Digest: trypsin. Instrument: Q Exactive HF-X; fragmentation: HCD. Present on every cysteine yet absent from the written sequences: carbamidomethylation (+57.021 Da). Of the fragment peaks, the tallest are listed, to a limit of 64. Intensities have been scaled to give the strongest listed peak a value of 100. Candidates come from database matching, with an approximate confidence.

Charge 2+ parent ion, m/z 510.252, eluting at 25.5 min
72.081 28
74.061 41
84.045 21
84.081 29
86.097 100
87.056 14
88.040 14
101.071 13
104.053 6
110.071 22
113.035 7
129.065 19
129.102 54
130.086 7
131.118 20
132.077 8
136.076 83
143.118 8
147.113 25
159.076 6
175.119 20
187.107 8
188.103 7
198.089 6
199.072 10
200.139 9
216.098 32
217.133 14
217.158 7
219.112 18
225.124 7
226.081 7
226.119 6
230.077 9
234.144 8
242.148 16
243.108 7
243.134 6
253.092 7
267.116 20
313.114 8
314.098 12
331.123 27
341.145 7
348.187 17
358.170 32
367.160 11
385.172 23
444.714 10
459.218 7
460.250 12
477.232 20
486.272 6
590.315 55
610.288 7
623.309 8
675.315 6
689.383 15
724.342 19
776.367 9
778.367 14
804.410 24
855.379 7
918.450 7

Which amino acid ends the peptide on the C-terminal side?
K = lysine.

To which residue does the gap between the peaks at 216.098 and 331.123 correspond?
It works out to 115.025, which fits aspartate (D) (residue mass 115.027).

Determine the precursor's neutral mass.
Subtract 1.00728 from the m/z and multiply the result by 2: 1018.489 Da.

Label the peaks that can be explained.
147.113,y1 +K
234.144,y2 +S
348.187,y3 +N
477.232,y4 +E
590.315,y5 +L
689.383,y6 +V
804.410,y7 +D
918.450,y8 +N
216.098,b2 +TN
331.123,b3 +D
129.102,y1-H2O
130.086,y1-NH3
459.218,y4-H2O
198.089,b2-H2O
199.072,b2-NH3
313.114,b3-H2O
314.098,b3-NH3
855.379,b8-H2O
74.061,a1
188.103,a2
225.124,internal-LE-H2O
230.077,internal-ND
243.134,internal-LE
72.081,V immonium
84.045,E-H2O immonium
84.081,K-NH3 immonium
86.097,L/I immonium
87.056,N immonium
88.040,D immonium

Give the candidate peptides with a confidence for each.
TNDVLENSK
Confidence: firm